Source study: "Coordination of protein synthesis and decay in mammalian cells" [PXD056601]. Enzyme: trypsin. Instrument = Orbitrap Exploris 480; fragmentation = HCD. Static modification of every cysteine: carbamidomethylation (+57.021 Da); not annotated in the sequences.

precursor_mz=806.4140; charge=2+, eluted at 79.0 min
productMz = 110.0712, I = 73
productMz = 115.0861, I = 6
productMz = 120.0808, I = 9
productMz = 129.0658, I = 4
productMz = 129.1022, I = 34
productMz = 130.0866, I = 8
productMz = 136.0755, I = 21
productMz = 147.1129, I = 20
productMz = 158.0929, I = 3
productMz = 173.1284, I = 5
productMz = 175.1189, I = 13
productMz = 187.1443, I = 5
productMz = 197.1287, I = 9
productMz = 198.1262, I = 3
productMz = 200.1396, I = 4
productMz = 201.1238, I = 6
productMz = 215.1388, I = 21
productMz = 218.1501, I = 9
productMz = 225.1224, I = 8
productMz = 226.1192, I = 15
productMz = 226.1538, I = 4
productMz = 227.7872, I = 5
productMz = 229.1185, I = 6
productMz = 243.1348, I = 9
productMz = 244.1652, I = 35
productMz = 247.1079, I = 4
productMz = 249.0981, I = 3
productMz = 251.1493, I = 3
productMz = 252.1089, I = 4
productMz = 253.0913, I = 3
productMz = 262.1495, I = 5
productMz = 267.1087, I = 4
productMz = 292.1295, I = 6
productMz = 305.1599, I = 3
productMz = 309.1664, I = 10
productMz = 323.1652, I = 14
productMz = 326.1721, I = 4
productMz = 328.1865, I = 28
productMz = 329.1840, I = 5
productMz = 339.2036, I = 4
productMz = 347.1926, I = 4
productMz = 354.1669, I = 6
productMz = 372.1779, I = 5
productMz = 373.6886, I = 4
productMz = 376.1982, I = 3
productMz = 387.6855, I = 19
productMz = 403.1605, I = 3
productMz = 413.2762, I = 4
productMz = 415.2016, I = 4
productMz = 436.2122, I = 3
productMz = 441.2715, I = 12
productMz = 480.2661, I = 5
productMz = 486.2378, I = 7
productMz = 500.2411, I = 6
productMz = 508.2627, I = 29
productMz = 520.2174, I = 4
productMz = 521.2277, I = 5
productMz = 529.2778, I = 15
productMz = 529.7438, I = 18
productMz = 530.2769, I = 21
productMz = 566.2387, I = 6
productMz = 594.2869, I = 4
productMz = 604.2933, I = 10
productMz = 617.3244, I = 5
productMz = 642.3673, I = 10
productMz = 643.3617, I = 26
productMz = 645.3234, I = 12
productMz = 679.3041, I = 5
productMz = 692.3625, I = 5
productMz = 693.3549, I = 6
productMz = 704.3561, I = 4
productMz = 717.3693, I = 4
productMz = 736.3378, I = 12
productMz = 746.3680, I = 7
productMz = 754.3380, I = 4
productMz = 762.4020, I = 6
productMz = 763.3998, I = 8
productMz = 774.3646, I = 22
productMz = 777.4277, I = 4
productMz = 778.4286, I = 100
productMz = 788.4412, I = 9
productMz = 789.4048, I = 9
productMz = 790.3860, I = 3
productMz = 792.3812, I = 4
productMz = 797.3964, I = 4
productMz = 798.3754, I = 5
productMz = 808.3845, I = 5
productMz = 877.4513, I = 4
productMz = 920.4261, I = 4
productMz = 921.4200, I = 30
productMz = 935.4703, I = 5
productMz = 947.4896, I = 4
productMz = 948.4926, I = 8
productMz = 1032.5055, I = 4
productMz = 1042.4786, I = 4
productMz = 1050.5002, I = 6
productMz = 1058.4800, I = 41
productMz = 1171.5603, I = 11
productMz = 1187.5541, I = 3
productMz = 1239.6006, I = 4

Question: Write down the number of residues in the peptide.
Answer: It contains 15 residues.

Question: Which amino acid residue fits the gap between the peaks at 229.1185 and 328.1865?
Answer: Observed difference: 99.0680. Matching residue: valine (V). Residue mass: 99.0684.

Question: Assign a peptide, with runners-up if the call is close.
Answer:
#1 LDVLIHNAGISSCGR (very strong)

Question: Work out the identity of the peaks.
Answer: 110.0712 is Imm-H, 158.0929 is y1-NH3, 175.1189 is y1, 201.1238 is a2, 229.1185 is b2, 328.1865 is b3, 329.1840 is int(AGIS), 413.2762 is a4, 441.2715 is b4, 521.2277 is y10-NH3++, 529.7438 is y10++, 566.2387 is y5, 692.3625 is y13++, 736.3378 is y7, 921.4200 is y9, 1058.4800 is y10, 1171.5603 is y11

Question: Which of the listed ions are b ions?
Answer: b2, b3 and b4.